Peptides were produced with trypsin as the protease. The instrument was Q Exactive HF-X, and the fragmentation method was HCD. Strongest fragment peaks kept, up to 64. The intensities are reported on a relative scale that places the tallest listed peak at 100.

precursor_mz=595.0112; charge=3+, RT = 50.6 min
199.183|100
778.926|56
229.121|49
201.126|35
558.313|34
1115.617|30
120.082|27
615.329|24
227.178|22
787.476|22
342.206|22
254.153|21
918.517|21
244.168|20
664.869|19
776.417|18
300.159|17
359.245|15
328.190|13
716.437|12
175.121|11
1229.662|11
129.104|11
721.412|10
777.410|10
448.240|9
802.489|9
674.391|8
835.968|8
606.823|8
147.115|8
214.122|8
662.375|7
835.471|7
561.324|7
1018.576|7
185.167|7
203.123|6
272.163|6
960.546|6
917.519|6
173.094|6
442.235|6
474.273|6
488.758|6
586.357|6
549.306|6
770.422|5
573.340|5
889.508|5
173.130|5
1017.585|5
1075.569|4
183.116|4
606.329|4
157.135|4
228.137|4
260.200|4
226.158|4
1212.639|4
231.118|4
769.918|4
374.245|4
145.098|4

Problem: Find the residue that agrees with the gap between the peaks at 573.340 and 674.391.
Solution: The gap comes to 101.051. The residue that fits is threonine (T), residue mass 101.048.

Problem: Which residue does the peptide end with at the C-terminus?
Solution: Arginine [R].

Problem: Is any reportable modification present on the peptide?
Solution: None to report.

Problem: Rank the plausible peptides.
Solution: LIDIVNPTDKTVDALR (almost certain, 99%)

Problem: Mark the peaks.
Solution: a2 = 199.183, y14^2+ = 778.926, internal ID = 229.121, internal TV = 201.126, y10^2+ = 558.313, y10 = 1115.617, y11^2+ = 615.329, b2 = 227.178, b3 = 342.206, y12^2+ = 664.869, internal DAL = 300.159, y3 = 359.245, internal DIV = 328.190, y1 = 175.121, y11 = 1229.662, y13^2+ = 721.412, y7 = 802.489, y6 = 674.391, y15^2+ isotope = 835.968, y11-NH3^2+ = 606.823, internal VN = 214.122, y15^2+ = 835.471, y8 = 917.519, internal DIVN = 442.235, y4 = 474.273, y10-H2O^2+ = 549.306, y14-H2O^2+ isotope = 770.422, y5 = 573.340, internal TV-CO = 173.130, internal TV-H2O = 183.116, y11-H2O^2+ = 606.329, y11-NH3 = 1212.639, y14-H2O^2+ = 769.918

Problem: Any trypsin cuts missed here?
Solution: Number missed: 1, directly after K10.

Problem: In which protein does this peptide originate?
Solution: Small ribosomal subunit protein uS10 (rpsJ, A0AB35G0E5, Leuconostoc gelidum), residues 73 to 88.

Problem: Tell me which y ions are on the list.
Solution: y1, y3, y4, y5, y6, y7, y8, y10, y11, y12, y13, y14 and y15.

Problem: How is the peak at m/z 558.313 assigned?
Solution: The peak at m/z 558.313 is the ion y10^2+, which here means the last 10 residues (PTDKTVDALR), charge 2+.